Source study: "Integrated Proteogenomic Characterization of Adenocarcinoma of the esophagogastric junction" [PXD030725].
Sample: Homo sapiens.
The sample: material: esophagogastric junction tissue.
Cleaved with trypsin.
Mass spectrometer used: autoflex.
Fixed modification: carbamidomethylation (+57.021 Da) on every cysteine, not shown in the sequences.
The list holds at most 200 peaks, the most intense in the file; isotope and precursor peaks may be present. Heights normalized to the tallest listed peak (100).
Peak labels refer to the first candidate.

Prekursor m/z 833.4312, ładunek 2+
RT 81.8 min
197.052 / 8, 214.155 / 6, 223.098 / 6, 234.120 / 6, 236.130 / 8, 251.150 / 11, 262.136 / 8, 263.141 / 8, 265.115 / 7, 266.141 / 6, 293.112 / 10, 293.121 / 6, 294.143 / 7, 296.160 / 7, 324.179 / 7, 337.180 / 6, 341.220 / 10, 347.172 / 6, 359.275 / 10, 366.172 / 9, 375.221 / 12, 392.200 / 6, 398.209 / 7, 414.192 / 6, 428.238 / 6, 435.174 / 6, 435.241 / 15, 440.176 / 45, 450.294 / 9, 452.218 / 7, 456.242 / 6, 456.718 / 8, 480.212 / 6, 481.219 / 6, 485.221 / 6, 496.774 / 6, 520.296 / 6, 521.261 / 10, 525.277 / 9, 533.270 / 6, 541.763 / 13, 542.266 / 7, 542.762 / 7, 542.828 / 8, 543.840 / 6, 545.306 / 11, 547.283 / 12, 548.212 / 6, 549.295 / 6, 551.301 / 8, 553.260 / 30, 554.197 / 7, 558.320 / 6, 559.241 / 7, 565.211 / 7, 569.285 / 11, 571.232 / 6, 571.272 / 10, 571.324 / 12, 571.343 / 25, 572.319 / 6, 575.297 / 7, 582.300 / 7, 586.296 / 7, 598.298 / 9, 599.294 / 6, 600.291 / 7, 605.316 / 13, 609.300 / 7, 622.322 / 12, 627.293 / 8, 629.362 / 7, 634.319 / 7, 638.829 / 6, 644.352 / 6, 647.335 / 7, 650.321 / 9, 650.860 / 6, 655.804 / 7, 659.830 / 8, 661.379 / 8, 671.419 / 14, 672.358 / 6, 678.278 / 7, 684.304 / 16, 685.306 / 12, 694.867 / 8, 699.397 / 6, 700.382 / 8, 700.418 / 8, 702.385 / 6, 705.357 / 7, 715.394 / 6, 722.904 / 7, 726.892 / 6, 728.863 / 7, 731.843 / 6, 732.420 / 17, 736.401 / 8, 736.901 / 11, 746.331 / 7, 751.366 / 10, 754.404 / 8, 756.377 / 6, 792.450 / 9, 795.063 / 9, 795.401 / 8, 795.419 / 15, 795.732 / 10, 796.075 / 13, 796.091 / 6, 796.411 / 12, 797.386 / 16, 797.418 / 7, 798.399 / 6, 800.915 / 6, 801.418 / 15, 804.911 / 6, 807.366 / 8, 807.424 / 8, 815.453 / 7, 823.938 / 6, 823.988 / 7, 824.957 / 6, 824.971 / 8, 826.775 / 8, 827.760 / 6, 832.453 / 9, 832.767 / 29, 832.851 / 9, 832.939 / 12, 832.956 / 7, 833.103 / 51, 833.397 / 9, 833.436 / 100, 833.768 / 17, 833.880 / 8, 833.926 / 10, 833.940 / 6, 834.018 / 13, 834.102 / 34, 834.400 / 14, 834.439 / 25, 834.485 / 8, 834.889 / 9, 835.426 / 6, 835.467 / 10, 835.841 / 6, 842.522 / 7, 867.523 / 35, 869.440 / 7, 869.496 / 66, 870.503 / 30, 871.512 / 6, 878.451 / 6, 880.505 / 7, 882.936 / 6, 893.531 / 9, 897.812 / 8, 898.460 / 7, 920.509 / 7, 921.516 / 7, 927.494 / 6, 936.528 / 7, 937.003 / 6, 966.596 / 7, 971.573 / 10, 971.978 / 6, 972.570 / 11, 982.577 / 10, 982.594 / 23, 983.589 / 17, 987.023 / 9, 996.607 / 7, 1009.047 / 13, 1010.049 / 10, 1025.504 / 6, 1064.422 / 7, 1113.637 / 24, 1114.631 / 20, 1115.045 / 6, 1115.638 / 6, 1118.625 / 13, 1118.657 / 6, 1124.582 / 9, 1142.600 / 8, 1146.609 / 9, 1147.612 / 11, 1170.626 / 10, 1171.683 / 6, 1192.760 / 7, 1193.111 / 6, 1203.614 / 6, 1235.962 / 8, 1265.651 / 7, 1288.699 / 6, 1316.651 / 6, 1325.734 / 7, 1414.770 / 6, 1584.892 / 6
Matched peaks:
- y2+, 262.136
- a2+, 265.115
- b2+, 293.112
- y3+, 375.221
- int. FLM, 392.200
- b3+, 440.176
- b4+, 553.260
- y5+, 571.343
- b5+, 684.304
- b5+ isotope, 685.306
- y6+, 699.397
- b6+, 797.386
- y8+, 869.496
- y8+ isotope, 870.503
- y8+ 2nd isotope, 871.512
- y9+, 982.594
- y9+ isotope, 983.589
- y10+, 1113.637
- y10+ isotope, 1114.631
- y10+ 2nd isotope, 1115.638
Suggested sequence: YEFLMLGIQPVIDK, 0.90
Modified residues: none; Chemical formula: C79H124N16O21S; Monoisotopic mass: 1664.8848 Da; Backbone bonds with an ion: 9 of 13; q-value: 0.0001; Neutral mass: 1664.848 Da; Residues the ladder does not order: Y1-E2, G7-I8, P10-V11, D13-K14